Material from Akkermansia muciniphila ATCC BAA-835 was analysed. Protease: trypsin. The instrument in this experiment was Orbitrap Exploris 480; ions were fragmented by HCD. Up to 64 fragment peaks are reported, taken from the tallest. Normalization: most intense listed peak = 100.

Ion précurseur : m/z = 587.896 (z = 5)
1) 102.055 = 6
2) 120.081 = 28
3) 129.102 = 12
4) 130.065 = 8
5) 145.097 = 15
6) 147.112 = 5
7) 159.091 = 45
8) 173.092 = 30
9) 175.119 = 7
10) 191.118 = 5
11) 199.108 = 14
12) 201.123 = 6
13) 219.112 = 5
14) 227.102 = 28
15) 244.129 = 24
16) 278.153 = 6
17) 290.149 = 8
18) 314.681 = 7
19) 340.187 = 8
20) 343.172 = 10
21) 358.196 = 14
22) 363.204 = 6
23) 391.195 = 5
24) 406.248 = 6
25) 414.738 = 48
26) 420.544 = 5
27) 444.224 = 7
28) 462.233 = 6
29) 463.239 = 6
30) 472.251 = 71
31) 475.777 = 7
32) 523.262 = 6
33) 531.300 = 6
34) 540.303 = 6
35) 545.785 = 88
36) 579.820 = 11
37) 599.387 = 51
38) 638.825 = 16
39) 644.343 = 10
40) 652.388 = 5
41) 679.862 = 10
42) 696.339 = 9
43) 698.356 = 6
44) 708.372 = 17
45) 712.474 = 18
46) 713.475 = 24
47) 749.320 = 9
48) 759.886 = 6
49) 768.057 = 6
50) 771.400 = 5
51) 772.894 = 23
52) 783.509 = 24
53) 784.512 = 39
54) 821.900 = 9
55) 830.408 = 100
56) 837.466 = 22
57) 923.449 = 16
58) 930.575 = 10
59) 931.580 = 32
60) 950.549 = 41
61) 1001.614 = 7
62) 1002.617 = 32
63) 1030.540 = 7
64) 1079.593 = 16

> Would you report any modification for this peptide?
The answer is no.

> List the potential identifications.
RADYQDLIRGVAGEDWFDISPEARR
Estimated probability: 99%

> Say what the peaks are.
830.408 b15++; 545.785 y9++; 472.251 y8++; 414.738 y7++; 159.091 imm(W); 120.081 imm(F); 227.102 internal PE; 772.894 b14++; 708.372 b13++; 638.825 y10++; 923.449 b16++; 358.196 y6++; 199.108 internal PE-CO; 644.343 b11++; 679.862 b12++; 343.172 b3; 749.320 b6; 696.339 y11++; 821.900 b15-NH3++; 314.681 y5++; 175.119 y1; 102.055 imm(E); 698.356 y6-NH3; 201.123 internal IS; 768.057 y20+++; 531.300 y4
Probably mixed in: TAAFALPLLTR (2+), giving 173.092 b2; 244.129 b3; 391.195 b4; 462.233 b5; 599.387 y5; 712.474 y6; 783.509 y7; 930.575 y8; 1001.614 y9